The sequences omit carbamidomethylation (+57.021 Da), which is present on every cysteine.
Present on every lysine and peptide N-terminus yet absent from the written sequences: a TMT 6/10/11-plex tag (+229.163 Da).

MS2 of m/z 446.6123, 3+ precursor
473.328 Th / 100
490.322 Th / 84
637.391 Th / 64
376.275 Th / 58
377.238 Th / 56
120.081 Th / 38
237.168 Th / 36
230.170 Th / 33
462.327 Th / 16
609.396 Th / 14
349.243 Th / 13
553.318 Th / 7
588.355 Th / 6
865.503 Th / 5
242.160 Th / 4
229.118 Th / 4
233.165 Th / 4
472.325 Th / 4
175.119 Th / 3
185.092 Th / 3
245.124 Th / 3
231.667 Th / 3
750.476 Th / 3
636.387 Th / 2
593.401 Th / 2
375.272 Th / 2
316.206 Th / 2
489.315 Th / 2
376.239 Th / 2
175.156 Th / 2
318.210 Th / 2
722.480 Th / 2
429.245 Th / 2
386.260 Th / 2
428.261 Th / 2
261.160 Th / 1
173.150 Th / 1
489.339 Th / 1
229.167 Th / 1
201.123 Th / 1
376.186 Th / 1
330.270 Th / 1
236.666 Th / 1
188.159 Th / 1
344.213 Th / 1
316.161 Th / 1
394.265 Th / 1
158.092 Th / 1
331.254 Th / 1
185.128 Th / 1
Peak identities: {"Imm-F": 120.08, "internal ID-CO": 201.12, "internal ID": 229.12, "intact tag": 230.17, "internal IF-CO": 233.17, "y2(2+)": 237.17, "internal IF": 261.16, "a1": 349.24, "internal FID": 376.19, "y1": 376.28, "b1": 377.24, "a2": 462.33, "y2": 473.33, "b2": 490.32, "y3": 588.36, "a3": 609.40, "b3": 637.39, "a4": 722.48, "b4": 750.48, "b5": 865.50}
Top hit: FIFIDPK
Conf.: high
Not ruled out: none
Matched intensity: 90% | Source protein: Alpha-2-macroglobulin-like protein 1 (A2ML1, A8K2U0) | Organism: Homo sapiens | Precursor neutral mass: 1336.815 Da | Residues whose order the peaks leave open: none

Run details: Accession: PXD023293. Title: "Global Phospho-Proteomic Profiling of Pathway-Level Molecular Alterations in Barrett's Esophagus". Derived from Homo sapiens. The sample: material: esophageal biopsy; multiplexed: Barrett's esophagus, paired adjacent normal and non-Barrett's control biopsies. Digestion was done with trypsin. Recorded on Q Exactive HF-X. Fragments with a clear isotope pattern were recalculated as singly charged ions.